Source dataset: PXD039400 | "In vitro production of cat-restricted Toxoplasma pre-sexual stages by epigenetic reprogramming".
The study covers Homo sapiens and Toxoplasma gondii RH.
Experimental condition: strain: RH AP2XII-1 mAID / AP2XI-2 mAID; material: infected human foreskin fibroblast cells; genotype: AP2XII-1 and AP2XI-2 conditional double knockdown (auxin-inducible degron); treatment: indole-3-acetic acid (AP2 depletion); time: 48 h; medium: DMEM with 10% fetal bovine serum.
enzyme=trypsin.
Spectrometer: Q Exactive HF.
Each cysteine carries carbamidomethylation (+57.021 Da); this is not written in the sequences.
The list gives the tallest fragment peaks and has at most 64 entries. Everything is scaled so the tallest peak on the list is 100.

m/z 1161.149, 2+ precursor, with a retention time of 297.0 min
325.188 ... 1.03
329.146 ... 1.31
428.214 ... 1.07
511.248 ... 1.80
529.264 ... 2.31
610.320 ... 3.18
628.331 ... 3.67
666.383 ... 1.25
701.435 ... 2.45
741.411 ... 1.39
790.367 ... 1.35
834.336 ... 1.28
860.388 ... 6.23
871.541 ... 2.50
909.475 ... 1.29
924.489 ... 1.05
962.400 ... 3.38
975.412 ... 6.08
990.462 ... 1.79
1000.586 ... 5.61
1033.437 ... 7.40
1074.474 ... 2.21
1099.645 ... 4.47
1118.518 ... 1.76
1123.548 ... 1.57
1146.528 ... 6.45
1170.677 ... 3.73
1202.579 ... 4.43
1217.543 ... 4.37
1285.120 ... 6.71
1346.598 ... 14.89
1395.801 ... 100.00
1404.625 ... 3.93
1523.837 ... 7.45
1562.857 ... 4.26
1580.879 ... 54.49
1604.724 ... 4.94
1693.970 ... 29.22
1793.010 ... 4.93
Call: SLAEQVIGQPQAVEAVTQAILR [0.90]
Modified residues: none; Calculated mass: 2320.2751 Da; Cleavages seen: 10 of 21; Protein's organism: Toxoplasma gondii; Neutral mass: 2320.283 Da; Order not fixed by the main ion series: S1-Q5, P10-Q11, A15-V16, T17-R22
Annotated peaks: 1395.80 -> y13; 1580.88 -> y15; 1693.97 -> y16; 1523.84 -> y14; 1000.59 -> y9; 1793.01 -> y17; 1099.65 -> y10; 1562.86 -> y15-H2O; 1170.68 -> y11; 628.33 -> b6; 610.32 -> b6-H2O; 871.54 -> y8; 701.44 -> y6; 529.26 -> b5; 511.25 -> b5-H2O; 741.41 -> b7; 329.15 -> AEQ internal; 909.48 -> b9-NH3; 428.21 -> AEQV internal